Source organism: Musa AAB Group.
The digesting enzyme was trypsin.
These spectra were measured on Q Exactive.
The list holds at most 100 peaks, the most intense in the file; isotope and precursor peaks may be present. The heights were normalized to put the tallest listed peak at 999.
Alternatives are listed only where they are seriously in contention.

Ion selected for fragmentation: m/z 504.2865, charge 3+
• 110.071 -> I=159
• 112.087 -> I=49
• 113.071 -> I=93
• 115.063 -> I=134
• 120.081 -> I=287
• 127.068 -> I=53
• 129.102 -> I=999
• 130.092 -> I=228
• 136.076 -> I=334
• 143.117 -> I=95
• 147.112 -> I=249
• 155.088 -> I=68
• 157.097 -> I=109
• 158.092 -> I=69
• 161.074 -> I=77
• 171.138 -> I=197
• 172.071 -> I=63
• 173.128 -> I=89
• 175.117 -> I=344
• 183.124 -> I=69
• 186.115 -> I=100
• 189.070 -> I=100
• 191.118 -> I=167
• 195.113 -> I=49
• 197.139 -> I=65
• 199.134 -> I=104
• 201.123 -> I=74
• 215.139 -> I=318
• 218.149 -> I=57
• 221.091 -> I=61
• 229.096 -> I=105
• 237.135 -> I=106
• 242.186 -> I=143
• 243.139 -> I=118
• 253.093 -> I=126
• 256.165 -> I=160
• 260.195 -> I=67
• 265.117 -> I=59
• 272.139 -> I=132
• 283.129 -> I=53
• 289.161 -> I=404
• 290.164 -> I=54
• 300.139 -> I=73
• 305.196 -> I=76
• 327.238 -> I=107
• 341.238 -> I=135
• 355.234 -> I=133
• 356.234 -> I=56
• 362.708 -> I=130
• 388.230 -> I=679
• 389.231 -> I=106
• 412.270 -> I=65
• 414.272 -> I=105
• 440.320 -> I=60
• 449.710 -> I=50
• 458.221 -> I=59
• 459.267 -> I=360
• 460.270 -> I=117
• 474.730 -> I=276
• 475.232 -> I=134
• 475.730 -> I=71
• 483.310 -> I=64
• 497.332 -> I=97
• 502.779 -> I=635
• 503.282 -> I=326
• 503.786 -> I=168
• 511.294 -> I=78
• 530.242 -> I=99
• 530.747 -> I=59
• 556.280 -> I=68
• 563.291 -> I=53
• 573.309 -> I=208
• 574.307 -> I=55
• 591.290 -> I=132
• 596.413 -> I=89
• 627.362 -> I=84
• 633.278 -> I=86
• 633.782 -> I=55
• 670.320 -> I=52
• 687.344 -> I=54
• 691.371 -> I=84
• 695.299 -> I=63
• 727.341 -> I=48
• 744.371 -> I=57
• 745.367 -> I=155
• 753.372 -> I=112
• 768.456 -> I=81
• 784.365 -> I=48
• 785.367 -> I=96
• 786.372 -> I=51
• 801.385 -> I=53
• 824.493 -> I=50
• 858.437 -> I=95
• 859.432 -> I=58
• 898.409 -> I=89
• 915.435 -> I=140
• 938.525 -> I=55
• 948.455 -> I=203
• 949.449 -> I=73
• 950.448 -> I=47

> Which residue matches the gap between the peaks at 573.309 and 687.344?
A residue mass of 114.043, that of asparagine (N), matches the observed gap of 114.035.

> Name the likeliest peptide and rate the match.
1) IKVVGVGGGGNNAVNR, 0.98

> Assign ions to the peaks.
388.230 [y3], 289.161 [y2], 459.267 [y4], 175.117 [y1], 573.309 [y5], 256.165 [int. VVG], 242.186 [b2], 915.435 [y10], 355.234 [int. VVGV], 272.139 [y2-NH3], 460.270 [y4 isotope], 327.238 [int. KVV], 389.231 [y3 isotope], 596.413 [b6], 898.409 [y10-NH3], 158.092 [y1-NH3], 556.280 [y5-NH3], 172.071 [int. GGG], 440.320 [b4], 458.221 [y10++], 744.371 [y7], 356.234 [int. VVGV isotope], 938.525 [b11], 687.344 [y6], 290.164 [y2 isotope], 801.385 [y8], 670.320 [y6-NH3], 449.710 [y10-NH3++], 824.493 [b10], 112.087 [imm(R-NH3)], 784.365 [y8-NH3], 727.341 [y7-NH3]

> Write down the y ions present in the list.
y1, y2, y3, y4, y5, y6, y7, y8 and y10.

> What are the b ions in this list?
b2, b4, b6, b10 and b11.